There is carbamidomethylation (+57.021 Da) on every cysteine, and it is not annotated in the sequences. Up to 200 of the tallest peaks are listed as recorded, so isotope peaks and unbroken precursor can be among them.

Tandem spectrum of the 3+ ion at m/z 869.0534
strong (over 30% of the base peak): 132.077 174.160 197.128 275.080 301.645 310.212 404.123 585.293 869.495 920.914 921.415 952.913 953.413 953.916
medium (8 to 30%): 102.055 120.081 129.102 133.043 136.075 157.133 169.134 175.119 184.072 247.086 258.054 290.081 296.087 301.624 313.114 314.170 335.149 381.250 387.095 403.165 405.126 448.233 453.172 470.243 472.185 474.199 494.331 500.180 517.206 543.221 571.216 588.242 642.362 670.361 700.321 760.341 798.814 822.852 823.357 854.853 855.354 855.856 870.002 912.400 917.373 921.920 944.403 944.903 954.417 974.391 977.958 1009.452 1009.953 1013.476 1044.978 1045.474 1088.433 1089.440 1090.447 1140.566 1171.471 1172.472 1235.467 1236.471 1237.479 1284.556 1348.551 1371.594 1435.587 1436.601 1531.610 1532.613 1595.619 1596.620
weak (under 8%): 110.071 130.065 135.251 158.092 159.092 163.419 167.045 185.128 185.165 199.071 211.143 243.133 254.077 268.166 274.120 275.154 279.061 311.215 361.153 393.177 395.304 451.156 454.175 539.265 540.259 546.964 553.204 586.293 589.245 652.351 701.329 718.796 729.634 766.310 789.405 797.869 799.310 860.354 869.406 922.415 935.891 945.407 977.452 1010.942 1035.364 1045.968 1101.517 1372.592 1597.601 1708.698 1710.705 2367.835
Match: NCELALPVICSIM(ox)NGGCDHLCR
How sure: confident, 99%
Modifications: oxidation on M13
Molecular formula: C104H173N33O35S5
Theoretical neutral mass: 2604.1375 Da
Share of listed intensity explained: 72%
Backbone bonds with an ion: 19 of 21
Observed mass: 2604.138 Da
Residues whose order the peaks leave open: N1-C2, P7-V8
Peak labels:
952.913	y_16²⁺
275.080	b_2
404.123	b_3
953.413	y_16²⁺ isotope
921.415	y_16-CH4SO²⁺ isotope
197.128	int. PV
920.914	y_16-CH4SO²⁺
953.916	y_16²⁺ 2nd isotope
585.293	y_4
310.212	int. LPV
517.206	b_4
1009.953	y_17²⁺ isotope
588.242	b_5
854.853	y_14²⁺
1235.467	y_10
1088.433	y_9
169.134	int. PV-CO
1171.471	y_10-CH4SO
1009.452	y_17²⁺
1595.619	y_13
335.149	y_2
974.391	y_8
133.043	immonium C(cam)
921.920	y_16-CH4SO²⁺ 2nd isotope
175.119	y_1
1531.610	y_13-CH4SO
855.354	y_14²⁺ isotope
944.403	y_16-NH3²⁺
448.233	y_3
247.086	a_2
1435.587	y_12
822.852	y_14-CH4SO²⁺
1596.620	y_13 isotope
1236.471	y_10 isotope
314.170	int. ELA
470.243	int. PVIC
1532.613	y_13-CH4SO isotope
571.216	b_5-NH3
1044.978	y_18²⁺
944.903	y_16-NH3²⁺ isotope
977.958	y_17-CH4SO²⁺ isotope
403.165	int. CEL
500.180	b_4-NH3
954.417	y_16²⁺ 3rd isotope
102.055	immonium E
917.373	y_7
387.095	b_3-NH3
1371.594	y_12-CH4SO
258.054	b_2-NH3
823.357	y_14-CH4SO²⁺ isotope
1045.474	y_18²⁺ isotope
290.081	int. CE
381.250	int. ALPV
405.126	b_3 isotope
1284.556	y_11-CH4SO
474.199	int. CELA
1172.472	y_10-CH4SO isotope
1436.601	y_12 isotope
1089.440	y_9 isotope
1348.551	y_11
700.321	y_5
855.856	y_14²⁺ 2nd isotope
1090.447	y_9 2nd isotope
670.361	int. PVICSI
157.133	int. LA-CO
1237.479	y_10 2nd isotope
1101.517	y_19²⁺
1708.698	y_14
701.329	y_5 isotope
922.415	y_16-CH4SO²⁺ 3rd isotope
185.128	int. LA
860.354	y_6
945.407	y_16-NH3²⁺ 2nd isotope
586.293	y_4 isotope
361.153	int. ICS
589.245	b_5 isotope
211.143	int. LP
977.452	y_17-CH4SO²⁺
1372.592	y_12-CH4SO isotope
274.120	int. IC
1045.968	y_18²⁺ 2nd isotope
158.092	y_1-NH3
110.071	immonium H
243.133	int. EL
311.215	int. LPV isotope

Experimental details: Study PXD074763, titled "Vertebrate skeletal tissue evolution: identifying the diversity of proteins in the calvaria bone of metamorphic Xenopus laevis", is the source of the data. Species: Xenopus laevis. Recorded for this sample: material: calvaria bone (frontoparietal); time: stage NF60 (metamorphic tadpole). Proteins were proteolysed with trypsin. The fragmentation method was HCD, and the measurements were made on Q Exactive HF-X.